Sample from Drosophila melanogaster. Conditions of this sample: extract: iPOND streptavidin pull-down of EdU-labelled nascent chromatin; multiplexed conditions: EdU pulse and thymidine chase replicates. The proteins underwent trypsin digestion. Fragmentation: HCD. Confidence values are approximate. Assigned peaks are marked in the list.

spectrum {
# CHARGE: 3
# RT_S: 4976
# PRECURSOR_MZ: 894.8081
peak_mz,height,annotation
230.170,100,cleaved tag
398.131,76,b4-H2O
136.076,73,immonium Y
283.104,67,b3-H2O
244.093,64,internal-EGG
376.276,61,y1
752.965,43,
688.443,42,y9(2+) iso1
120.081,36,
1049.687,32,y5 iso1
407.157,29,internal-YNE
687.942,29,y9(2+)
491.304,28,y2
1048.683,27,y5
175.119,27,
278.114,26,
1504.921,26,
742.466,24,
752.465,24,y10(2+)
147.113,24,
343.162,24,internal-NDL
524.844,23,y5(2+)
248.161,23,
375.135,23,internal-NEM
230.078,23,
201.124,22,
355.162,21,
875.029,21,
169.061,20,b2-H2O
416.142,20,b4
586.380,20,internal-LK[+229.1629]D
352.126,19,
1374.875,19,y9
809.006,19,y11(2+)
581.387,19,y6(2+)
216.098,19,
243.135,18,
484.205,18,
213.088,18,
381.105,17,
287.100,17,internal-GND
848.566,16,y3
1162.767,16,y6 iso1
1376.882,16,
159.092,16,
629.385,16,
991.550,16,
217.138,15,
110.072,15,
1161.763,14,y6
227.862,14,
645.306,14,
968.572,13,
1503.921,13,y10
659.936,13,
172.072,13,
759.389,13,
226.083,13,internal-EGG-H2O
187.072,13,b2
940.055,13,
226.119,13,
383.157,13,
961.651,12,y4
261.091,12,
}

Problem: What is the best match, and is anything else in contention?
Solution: EGNDLYNEMIEGGVISLK[+229.1629]DK[+229.1629]
ID confidence: 0.99

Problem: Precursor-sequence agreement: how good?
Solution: The calculated m/z equals 894.8069; accordingly, the error equals +1.4 ppm.

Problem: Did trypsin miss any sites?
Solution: Yes: after K18 (1 in all).

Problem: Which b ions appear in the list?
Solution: b2 and b4.

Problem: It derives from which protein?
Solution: ATP synthase subunit beta, mitochondrial (ATPsynbeta, Q05825), residues 219 to 238 (not unique: other genes encoding it, 1).